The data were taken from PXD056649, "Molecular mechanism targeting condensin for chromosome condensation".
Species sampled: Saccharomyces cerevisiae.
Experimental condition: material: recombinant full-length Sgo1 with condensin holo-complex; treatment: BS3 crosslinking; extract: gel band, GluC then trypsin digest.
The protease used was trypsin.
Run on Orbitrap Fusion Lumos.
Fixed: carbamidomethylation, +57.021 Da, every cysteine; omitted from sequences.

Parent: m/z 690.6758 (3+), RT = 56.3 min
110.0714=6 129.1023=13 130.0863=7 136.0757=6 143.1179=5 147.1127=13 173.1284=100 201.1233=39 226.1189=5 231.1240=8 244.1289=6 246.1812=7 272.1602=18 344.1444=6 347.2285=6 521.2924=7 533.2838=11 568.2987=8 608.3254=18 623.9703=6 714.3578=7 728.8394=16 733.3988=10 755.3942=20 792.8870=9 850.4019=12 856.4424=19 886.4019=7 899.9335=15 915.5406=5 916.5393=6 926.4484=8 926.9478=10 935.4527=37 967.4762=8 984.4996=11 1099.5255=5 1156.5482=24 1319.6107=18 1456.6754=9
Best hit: SLAVDKHYGDQTFSSSTVK [0.99]
Modifications: none | Chemical formula: C90H140N24O32 | Calculated mass: 2069.0065 Da | Share of listed intensity explained: 88% | Bonds covered: 16 of 18 | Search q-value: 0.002 | Precursor neutral mass: 2069.006 Da
Assigned peaks:
110.0714=6(imm. H) 129.1023=13(y1-H2O+) 130.0863=7(y1-NH3+) 136.0757=6(imm. Y) 143.1179=5(none) 147.1127=13(y1+) 173.1284=100(a2+) 201.1233=39(b2+) 226.1189=5(none) 231.1240=8(none) 244.1289=6(internal-DK) 246.1812=7(y2+) 272.1602=18(b3+) 344.1444=6(none) 347.2285=6(y3+) 521.2924=7(y5+) 533.2838=11(none) 568.2987=8(none) 608.3254=18(y6+) 623.9703=6(y17+++) 714.3578=7(none) 728.8394=16(y13++) 733.3988=10(b7-H2O+) 755.3942=20(y7+) 792.8870=9(y14++) 850.4019=12(y15++) 856.4424=19(y8+) 886.4019=7(none) 899.9335=15(y16++) 915.5406=5(none) 916.5393=6(none) 926.4484=8(y17-H2O++) 926.9478=10(y17-NH3++) 935.4527=37(y17++) 967.4762=8(y9-NH3+) 984.4996=11(y9+) 1099.5255=5(y10+) 1156.5482=24(y11+) 1319.6107=18(y12+) 1456.6754=9(y13+)